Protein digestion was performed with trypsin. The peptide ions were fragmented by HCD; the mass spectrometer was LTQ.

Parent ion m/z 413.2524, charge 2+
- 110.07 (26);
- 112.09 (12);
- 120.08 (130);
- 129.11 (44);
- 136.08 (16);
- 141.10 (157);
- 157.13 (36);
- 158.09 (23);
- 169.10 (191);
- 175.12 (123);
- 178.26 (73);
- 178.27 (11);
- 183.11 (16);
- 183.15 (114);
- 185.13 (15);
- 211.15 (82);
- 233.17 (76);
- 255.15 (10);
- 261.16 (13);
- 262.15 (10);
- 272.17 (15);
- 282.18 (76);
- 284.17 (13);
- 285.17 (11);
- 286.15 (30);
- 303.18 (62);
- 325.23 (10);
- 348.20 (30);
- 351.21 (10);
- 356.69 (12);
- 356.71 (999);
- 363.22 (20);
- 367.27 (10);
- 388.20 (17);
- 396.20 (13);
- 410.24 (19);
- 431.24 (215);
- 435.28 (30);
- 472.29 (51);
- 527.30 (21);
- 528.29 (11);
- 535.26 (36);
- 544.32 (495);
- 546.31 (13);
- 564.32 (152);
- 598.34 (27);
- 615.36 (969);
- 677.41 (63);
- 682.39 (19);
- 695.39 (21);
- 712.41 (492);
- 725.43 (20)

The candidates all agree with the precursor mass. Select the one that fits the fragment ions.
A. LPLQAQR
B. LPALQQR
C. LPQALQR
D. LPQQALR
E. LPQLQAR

B fits best. The counts of b and y ions that match are 6 for A, 9 for B, 7 for C, 5 for D and 5 for E.

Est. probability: 99%
Labelled peaks: Imm-R-NH3 = 112.09; int(PA-CO) = 141.10; int(AL-CO) = 157.13; y1-NH3 = 158.09; int(PA) = 169.10; y1 = 175.12; a2 = 183.15; int(AL) = 185.13; b2 = 211.15; b3 = 282.18; y2-H2O = 285.17; y2-NH3 = 286.15; y2 = 303.18; y6-NH3²⁺ = 348.20; y6²⁺ = 356.71; int(PALQ) = 410.24; y3 = 431.24; y4-NH3 = 527.30; y4 = 544.32; y5-NH3 = 598.34; y5 = 615.36; y6-NH3 = 695.39; y6 = 712.41